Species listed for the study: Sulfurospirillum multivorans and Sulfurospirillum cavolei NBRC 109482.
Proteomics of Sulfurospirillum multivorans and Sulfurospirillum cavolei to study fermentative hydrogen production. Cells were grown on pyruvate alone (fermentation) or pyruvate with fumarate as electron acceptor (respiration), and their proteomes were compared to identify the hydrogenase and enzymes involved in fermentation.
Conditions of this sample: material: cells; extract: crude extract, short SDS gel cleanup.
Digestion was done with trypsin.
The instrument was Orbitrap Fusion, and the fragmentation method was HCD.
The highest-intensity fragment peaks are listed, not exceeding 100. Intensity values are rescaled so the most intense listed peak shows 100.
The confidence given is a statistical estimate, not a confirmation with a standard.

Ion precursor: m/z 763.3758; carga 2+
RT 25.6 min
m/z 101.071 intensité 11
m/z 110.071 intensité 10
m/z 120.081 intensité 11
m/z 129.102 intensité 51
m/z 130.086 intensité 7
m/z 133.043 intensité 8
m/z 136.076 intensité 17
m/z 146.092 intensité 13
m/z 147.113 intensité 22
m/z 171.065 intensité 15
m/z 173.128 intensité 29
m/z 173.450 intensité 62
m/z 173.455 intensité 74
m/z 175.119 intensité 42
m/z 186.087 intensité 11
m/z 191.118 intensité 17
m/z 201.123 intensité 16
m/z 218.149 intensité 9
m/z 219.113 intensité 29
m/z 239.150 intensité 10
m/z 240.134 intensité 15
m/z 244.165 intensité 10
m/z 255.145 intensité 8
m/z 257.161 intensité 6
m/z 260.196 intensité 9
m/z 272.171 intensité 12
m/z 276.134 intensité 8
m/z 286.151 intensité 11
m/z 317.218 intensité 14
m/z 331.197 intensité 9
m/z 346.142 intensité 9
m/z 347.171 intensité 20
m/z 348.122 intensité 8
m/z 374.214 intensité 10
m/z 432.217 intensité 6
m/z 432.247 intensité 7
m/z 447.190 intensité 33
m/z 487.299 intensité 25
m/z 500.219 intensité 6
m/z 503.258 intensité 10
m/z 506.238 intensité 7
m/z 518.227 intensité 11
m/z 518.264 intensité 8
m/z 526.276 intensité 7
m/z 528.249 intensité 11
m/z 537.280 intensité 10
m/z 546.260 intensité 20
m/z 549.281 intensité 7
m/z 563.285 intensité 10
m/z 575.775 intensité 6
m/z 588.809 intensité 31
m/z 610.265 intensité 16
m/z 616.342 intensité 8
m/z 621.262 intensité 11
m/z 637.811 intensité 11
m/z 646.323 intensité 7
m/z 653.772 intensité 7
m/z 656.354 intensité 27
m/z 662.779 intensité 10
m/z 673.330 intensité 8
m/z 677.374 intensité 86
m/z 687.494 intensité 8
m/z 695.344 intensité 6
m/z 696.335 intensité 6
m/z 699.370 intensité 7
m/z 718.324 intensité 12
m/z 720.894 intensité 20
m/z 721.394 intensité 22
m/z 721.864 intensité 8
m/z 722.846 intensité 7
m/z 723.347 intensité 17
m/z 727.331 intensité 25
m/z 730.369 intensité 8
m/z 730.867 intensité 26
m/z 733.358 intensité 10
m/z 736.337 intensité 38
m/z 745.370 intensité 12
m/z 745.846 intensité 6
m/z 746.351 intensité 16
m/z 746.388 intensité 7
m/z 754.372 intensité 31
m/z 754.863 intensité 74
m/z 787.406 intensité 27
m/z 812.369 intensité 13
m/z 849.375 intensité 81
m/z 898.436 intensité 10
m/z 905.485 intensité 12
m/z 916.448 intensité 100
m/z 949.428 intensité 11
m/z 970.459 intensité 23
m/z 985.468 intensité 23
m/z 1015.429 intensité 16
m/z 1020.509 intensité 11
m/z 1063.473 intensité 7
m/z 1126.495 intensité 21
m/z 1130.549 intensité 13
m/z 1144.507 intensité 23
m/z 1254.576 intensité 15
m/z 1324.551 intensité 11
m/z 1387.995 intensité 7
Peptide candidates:
#1 YADRDIDKYNPR - 0.99
Modifications: none | Chemical formula: C66H100N20O22 | Calculated mass: 1524.7321 Da | Matched intensity: 26% | Backbone bonds with an ion: 8 of 11 | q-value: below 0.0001 | Source protein: 4-hydroxybenzoate polyprenyltransferase (ubiA, A0AA86AKY5) | Protein's organism: Sulfurospirillum multivorans | Precursor neutral mass: 1524.737 Da | Order taken from the database: Y1-A2, I6-D7, Y9-N10
Peak annotations:
ion	m/z
immonium Y	136.08
y1	175.12
y2-NH3	255.15
y2	272.17
int(KYNP)	503.26
b4	506.24
y4	549.28
y9++	588.81
b5	621.26
y10-NH3++	637.81
y10++	646.32
y11-NH3++	673.33
y5	677.37
prec-H2O++	754.37
prec-NH3++	754.86
b7	849.38
y7	905.49
y8	1020.51
b10	1254.58